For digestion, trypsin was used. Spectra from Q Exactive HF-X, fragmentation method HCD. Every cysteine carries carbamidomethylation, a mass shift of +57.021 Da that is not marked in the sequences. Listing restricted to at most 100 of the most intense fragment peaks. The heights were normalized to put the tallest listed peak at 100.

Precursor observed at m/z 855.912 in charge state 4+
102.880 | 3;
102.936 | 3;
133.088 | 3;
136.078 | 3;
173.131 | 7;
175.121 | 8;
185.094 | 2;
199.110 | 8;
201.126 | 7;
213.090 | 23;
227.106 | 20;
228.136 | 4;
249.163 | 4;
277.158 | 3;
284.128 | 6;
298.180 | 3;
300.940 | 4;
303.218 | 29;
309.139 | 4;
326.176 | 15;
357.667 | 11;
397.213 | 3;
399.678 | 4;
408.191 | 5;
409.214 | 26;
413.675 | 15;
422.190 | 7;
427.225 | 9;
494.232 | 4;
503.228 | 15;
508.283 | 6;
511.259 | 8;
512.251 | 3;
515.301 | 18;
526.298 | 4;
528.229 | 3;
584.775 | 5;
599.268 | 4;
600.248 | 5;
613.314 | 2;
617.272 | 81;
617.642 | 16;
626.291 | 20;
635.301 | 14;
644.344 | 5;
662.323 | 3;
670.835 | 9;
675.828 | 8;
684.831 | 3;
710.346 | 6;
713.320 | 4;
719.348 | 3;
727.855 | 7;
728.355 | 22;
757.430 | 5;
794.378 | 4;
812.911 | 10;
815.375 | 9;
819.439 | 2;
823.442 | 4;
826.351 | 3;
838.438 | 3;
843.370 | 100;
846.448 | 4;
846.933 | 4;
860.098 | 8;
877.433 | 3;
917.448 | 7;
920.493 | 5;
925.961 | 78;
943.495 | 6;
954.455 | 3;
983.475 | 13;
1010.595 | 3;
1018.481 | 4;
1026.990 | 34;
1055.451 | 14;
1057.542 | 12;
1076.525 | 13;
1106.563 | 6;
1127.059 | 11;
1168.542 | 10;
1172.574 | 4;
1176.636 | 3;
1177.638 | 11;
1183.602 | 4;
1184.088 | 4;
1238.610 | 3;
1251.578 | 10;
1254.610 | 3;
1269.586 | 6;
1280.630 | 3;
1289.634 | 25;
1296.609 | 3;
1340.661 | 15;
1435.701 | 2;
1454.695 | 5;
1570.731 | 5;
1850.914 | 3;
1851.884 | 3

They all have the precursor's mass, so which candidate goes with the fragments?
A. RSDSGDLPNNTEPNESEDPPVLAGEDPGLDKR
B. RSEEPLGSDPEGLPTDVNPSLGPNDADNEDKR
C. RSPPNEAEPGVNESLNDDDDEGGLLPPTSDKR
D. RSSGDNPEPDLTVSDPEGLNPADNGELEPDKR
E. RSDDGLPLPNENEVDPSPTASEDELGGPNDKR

Candidate D.

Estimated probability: 0.99
Assigned peaks: TV-CO internal 173.131, y1 175.121, PD-CO internal 185.094, PE-CO internal 199.110, TV internal 201.126, PD internal 213.090, PE internal 227.106, LN internal 228.136, PEG internal 284.128, y2 303.218, b6++ 309.139, PDL internal 326.176, b7++ 357.667, PEGL internal 397.213, b8-NH3++ 413.675, b8++ 422.190, PDLT internal 427.225, b5 503.228, PEGLN internal 511.259, y4 515.301, PDLTV internal 526.298, b10++ 528.229, b11++ 584.775, b6-NH3 600.248, b6 617.272, y17+++ 617.642, b12-H2O++ 626.291, b12++ 635.301, y5 644.344, y12-NH3++ 662.323, y12++ 670.835, b13-H2O++ 675.828, b13++ 684.831, b14-H2O++ 719.348, y13++ 727.855, b14++ 728.355, y6 757.430, y15++ 812.911, a8 815.375, b8-NH3 826.351, b8 843.370, y24+++ 860.098, y16++ 877.433, y17-NH3++ 917.448, y17++ 925.961, y8 943.495, y18++ 983.475, y19-NH3++ 1018.481, y19++ 1026.990, b10 1055.451, y9 1057.542, y20++ 1076.525, y21++ 1127.059, b11 1168.542, y10 1172.574, y22++ 1183.602, b12-H2O 1251.578, b12 1269.586, y24-H2O++ 1280.630, y24++ 1289.634, y12 1340.661, y13 1454.695, b15 1570.731, y17 1850.914